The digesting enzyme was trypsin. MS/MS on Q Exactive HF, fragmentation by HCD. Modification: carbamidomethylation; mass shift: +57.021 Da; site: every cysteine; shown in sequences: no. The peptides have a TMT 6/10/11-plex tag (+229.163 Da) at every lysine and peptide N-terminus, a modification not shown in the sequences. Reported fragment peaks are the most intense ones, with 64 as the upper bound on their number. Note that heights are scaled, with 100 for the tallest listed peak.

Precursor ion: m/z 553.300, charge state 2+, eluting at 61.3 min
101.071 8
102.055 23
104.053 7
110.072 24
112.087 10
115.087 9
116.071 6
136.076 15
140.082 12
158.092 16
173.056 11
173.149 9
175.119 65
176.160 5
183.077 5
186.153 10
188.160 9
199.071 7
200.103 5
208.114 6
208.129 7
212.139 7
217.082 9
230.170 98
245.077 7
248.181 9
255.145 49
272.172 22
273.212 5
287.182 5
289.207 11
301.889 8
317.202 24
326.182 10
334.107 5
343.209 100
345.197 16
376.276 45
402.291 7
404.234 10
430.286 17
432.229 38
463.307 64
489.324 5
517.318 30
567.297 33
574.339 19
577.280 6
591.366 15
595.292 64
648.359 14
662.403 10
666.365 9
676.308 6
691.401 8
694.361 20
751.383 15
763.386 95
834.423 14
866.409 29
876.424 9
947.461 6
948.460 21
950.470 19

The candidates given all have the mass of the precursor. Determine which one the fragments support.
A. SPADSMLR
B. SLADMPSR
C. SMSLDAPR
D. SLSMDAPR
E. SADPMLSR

D; SLSMDAPR. Matched b and y ions by option: 2 for A, 4 for B, 7 for C, 10 for D and 2 for E.

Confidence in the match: 0.99
Peaks accounted for:
m/z 175.119: y1
m/z 272.172: y2
m/z 343.209: y3
m/z 676.308: y6
m/z 317.202: b1
m/z 430.286: b2
m/z 517.318: b3
m/z 648.359: b4
m/z 763.386: b5
m/z 834.423: b6
m/z 158.092: y1-NH3
m/z 255.145: y2-NH3
m/z 326.182: y3-NH3
m/z 289.207: a1
m/z 402.291: a2
m/z 489.324: a3
m/z 334.107: int SMD
m/z 104.053: imm(M)
m/z 112.087: imm(R-NH3)
m/z 230.170: tag ion